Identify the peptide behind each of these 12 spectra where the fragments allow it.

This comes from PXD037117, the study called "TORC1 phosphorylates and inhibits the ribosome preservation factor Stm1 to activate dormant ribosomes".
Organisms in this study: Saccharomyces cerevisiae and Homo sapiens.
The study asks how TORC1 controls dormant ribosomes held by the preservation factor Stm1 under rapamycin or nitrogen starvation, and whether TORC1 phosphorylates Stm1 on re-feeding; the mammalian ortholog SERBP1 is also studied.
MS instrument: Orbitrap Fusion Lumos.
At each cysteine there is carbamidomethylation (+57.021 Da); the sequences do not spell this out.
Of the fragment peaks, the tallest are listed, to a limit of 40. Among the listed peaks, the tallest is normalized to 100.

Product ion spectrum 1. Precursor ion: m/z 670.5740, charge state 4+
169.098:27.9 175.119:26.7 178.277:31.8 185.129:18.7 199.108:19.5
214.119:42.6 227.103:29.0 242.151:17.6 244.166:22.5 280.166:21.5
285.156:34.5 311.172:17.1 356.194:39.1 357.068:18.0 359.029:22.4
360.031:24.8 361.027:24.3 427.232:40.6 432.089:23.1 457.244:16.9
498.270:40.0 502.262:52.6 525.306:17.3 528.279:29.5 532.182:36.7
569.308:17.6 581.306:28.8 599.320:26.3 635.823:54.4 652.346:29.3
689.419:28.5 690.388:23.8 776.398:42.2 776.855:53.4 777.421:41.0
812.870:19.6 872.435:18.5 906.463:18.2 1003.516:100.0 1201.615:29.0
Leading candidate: AAAAAAAATMALAAPSS[Phospho]PTPESPTMLTK
Reliability: 90%
Explained intensity: 60%
Fragment annotation: 169.098 [internal-AP]; 185.129 [internal-AL]; 199.108 [internal-PT]; 214.119 [b3]; 227.103 [internal-PE]; 285.156 [b4]; 356.194 [b5]; 427.232 [b6]; 498.270 [b7]; 502.262 [y9^2]; 569.308 [b8]; 635.823 [y12-H3PO4^2]; 652.346 [b9-H2O]; 690.388 [y6]; 776.855 [y14^2]; 777.421 [y7]; 872.435 [b11]; 906.463 [y8]; 1003.516 [y9]; 1201.615 [y11]

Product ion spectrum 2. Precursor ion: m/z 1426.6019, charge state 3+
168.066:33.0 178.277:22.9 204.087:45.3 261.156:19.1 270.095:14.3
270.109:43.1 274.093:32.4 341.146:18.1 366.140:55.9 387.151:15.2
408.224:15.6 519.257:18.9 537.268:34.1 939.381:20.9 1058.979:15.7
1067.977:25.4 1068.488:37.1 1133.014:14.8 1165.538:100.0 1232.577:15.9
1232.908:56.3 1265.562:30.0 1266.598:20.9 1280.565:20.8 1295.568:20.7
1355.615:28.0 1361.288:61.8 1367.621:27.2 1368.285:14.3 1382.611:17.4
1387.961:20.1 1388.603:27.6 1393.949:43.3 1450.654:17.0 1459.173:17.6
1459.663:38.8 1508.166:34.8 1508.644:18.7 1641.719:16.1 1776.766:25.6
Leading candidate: no peptide assigned

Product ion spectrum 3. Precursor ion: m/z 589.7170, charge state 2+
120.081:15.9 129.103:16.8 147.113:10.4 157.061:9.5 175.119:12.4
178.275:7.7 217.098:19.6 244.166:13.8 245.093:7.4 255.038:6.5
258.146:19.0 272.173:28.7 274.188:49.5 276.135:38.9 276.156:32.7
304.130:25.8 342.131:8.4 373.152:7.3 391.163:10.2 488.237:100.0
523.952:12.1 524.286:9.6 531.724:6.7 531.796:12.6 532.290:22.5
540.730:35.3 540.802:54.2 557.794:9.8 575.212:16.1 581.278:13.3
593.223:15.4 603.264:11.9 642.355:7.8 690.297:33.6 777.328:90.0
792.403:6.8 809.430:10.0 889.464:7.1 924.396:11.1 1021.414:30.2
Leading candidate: S[Phospho]SFSSDPDEK
Reliability: 55%
Other contenders: SS[Phospho]FSSDPDEK (45%)
Positional isomers that this scan does not fully resolve.
Fragment annotation (first sequence): 120.081 [imm(F)]; 129.103 [y1-H2O]; 147.113 [y1]; 157.061 [b2-H3PO4]; 255.038 [b2]; 258.146 [y2-H2O]; 276.156 [y2]; 304.130 [b3-H3PO4]; 342.131 [internal-PDE]; 391.163 [b4-H3PO4]; 488.237 [y4]; 540.730 [p-H3PO4^2]; 593.223 [b6-H3PO4]; 603.264 [y5]; 690.297 [y6]; 777.328 [y7]; 924.396 [y8]

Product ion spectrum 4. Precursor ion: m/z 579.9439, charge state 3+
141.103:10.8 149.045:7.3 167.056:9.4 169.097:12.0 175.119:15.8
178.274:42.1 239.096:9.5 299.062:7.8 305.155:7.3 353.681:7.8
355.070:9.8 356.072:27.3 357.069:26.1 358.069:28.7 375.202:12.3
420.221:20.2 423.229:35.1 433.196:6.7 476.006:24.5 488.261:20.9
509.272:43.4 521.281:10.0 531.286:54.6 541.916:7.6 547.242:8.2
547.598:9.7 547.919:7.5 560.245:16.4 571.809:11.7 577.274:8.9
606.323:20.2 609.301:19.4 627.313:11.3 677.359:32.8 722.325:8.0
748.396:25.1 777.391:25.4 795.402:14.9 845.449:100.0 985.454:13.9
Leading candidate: no confident match

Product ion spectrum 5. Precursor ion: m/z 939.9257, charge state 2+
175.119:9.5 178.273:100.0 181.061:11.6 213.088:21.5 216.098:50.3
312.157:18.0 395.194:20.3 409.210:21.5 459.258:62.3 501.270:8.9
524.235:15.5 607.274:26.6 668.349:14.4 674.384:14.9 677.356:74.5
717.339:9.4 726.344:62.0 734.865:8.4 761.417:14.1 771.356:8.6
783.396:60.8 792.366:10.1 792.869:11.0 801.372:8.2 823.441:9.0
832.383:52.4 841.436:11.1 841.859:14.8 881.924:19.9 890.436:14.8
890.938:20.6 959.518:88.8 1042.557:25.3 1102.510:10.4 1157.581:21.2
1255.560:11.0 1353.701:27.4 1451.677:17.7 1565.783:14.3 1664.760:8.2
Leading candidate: SQPDPVDT[Phospho]PTSSKPQSK
Reliability: 99%
Explained intensity: 73%
Fragment annotation: 213.088 [internal-PD]; 216.098 [b2]; 312.157 [internal-DPV]; 409.210 [internal-PDPV]; 459.258 [y4]; 501.270 [internal-PTSSK]; 524.235 [internal-PDPVD]; 607.274 [b6-NH3]; 674.384 [y6]; 677.356 [y13-H3PO4^2]; 717.339 [y13-H2O^2]; 726.344 [y13^2]; 734.865 [y14-H3PO4^2]; 761.417 [y7]; 783.396 [y15-H3PO4^2]; 832.383 [y15^2]; 890.938 [p-H3PO4^2]; 959.518 [y9]; 1042.557 [y10-H3PO4]; 1157.581 [y11-H3PO4]; 1255.560 [y11]; 1353.701 [y13-H3PO4]; 1451.677 [y13]; 1565.783 [y15-H3PO4]

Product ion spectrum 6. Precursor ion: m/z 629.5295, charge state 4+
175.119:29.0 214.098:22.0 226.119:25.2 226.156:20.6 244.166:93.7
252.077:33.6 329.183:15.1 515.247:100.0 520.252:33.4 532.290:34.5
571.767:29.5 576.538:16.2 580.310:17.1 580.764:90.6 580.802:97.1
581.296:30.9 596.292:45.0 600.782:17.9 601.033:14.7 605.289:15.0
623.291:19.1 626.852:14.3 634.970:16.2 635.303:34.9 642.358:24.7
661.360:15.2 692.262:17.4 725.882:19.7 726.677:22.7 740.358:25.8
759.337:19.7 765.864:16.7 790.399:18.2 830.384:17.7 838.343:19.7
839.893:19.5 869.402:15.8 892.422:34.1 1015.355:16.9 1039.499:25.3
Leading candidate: unknown

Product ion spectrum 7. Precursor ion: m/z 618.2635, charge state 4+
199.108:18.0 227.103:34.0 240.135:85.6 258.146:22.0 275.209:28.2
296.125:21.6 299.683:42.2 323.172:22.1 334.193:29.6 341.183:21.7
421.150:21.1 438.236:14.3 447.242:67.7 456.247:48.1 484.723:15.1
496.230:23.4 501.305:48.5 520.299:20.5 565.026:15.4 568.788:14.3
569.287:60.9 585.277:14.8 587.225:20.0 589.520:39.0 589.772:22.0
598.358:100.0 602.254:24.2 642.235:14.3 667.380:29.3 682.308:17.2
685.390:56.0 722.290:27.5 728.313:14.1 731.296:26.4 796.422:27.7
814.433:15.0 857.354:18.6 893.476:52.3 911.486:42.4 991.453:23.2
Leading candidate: EKT[Phospho]PS[Phospho]PKEEDEEPESPPEKK
Reliability: 95%
Explained intensity: 70%
Fragment annotation: 199.108 [internal-EP-CO]; 227.103 [internal-EP]; 240.135 [b2-H2O]; 258.146 [b2]; 275.209 [y2]; 299.683 [y5^2]; 334.193 [y6-H2O^2]; 341.183 [b3-H3PO4]; 421.150 [b3-H2O]; 438.236 [b4-H3PO4]; 447.242 [y8-H2O^2]; 456.247 [y8^2]; 501.305 [y4]; 598.358 [y5]; 602.254 [b10-H3PO4^2]; 642.235 [b10-H2O^2]; 667.380 [y6-H2O]; 685.390 [y6]; 728.313 [internal-PKEEDE]; 731.296 [b12-H3PO4^2]; 796.422 [y7-H2O]; 814.433 [y7]; 893.476 [y8-H2O]; 911.486 [y8]

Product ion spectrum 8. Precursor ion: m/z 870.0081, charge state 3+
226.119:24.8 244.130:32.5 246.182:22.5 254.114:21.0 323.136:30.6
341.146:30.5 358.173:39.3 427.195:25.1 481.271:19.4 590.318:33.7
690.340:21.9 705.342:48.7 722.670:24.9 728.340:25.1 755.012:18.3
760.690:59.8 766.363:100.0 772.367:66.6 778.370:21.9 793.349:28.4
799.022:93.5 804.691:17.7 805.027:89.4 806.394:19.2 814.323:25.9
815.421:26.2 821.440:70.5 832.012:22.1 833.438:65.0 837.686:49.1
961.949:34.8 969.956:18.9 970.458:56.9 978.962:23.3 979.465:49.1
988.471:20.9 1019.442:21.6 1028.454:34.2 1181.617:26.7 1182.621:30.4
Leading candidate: unidentified

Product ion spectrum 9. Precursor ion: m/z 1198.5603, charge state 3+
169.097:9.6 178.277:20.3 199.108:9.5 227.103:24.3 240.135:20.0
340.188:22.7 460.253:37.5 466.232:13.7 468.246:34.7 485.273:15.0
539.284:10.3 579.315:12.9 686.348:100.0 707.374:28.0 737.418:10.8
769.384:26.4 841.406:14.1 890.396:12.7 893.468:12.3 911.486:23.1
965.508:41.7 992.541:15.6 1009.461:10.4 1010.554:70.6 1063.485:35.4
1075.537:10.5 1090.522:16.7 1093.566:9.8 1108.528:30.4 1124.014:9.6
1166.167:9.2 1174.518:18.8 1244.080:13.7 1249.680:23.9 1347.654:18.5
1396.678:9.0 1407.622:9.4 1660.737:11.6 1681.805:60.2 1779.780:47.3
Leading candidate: not identified

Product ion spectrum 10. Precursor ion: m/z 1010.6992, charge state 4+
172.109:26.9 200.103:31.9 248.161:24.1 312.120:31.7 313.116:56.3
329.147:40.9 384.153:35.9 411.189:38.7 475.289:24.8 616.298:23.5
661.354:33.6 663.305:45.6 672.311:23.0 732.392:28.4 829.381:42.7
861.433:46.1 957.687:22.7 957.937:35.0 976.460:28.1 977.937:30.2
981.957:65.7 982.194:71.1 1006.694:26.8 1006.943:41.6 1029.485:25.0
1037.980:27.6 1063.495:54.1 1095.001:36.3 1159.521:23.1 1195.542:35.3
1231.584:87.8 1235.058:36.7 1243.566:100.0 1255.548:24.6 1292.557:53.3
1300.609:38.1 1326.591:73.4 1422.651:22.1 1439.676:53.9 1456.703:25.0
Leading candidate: unknown

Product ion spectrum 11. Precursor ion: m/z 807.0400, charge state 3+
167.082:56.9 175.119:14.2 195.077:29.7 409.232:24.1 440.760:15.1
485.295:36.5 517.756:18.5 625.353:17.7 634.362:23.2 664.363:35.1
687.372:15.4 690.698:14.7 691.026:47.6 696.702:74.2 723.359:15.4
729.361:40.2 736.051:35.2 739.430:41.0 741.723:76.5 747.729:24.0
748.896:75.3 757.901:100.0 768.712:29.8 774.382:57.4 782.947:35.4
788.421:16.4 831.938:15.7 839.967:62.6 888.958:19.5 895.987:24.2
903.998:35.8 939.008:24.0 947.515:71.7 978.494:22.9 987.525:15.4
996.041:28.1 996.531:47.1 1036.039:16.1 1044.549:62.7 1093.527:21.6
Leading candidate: no confident match

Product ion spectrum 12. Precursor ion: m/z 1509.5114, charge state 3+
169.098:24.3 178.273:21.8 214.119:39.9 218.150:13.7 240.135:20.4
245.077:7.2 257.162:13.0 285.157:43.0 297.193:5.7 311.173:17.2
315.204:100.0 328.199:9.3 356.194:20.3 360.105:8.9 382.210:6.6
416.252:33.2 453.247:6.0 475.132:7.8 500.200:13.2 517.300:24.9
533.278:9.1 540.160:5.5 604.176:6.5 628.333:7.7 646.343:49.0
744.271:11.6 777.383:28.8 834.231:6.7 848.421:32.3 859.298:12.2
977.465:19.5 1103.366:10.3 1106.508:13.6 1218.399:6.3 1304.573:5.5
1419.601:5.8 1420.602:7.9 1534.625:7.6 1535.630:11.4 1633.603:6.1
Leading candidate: no confident match